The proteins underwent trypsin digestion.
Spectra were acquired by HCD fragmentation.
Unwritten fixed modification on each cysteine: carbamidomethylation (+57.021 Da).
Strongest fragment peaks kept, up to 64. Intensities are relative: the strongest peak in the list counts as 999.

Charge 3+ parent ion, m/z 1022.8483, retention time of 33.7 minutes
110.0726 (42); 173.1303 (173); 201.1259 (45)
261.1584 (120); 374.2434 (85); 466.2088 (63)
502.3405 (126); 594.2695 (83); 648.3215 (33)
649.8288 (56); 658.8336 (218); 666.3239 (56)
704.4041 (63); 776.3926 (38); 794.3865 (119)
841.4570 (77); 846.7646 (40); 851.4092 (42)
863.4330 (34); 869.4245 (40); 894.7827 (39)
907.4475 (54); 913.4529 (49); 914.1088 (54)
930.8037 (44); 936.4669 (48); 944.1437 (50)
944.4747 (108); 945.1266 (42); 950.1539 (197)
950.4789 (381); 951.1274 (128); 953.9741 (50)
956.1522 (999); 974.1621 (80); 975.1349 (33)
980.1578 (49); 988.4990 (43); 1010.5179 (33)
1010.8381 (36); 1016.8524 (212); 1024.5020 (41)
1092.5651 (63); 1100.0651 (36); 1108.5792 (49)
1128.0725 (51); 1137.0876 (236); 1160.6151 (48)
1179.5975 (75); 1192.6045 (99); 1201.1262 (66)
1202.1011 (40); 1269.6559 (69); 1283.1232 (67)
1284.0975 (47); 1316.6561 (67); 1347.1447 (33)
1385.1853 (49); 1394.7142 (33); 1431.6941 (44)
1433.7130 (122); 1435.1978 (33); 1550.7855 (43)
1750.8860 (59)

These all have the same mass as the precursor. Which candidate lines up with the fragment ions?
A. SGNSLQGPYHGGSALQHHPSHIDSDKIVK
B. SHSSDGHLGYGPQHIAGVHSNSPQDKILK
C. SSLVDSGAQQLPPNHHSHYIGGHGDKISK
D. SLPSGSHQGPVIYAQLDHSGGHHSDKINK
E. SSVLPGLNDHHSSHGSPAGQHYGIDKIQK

Option D: SLPSGSHQGPVIYAQLDHSGGHHSDKINK. How many b and y ions match? 0 for A, 0 for B, 3 for C, 27 for D and 1 for E.

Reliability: high, 99%
Fragment assignments:
mz,ion
956.1522,y27^3
1137.0876,y21^2
658.8336,y12^2
1016.8524,parent-H2O^3
173.1303,a2
502.3405,y4
1433.7130,y27^2
261.1584,y2
794.3865,b8
944.4747,b18^2
1192.6045,y22-NH3^2
374.2434,y3
594.2695,PSGSHQ internal
841.4570,y7
1179.5975,y11
1269.6559,y23^2
1316.6561,y12
1283.1232,b25^2
1201.1262,y22^2
466.2088,PSGSH internal
1092.5651,y10
704.4041,y6
1750.8860,b17
666.3239,b7
649.8288,y12-H2O^2
1128.0725,y21-H2O^2
953.9741,y17^2
1108.5792,y20^2
1385.1853,y26^2
1160.6151,b12
201.1259,b2
1431.6941,y13
110.0726,H immonium
851.4092,b9
1100.0651,y20-NH3^2
863.4330,y16-H2O^2
648.3215,b7-H2O
1394.7142,b14
1010.5179,y18^2
1347.1447,b26^2